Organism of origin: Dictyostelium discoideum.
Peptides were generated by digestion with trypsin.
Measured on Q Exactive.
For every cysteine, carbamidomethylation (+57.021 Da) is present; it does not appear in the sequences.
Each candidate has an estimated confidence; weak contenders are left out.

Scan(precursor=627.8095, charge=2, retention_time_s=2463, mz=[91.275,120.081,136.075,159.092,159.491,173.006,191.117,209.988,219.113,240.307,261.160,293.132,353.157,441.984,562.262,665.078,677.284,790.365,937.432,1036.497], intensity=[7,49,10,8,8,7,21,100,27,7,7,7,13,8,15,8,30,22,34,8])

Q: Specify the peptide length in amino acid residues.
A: A total of 11 residues.

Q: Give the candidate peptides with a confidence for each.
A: AFVFIDSEGNR (99%)

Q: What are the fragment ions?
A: y5 (562.262); y6 (677.284); y7 (790.365); y8 (937.432); y9 (1036.497); b2 (219.113); a2 (191.117); internal FI (261.160); imm. F (120.081)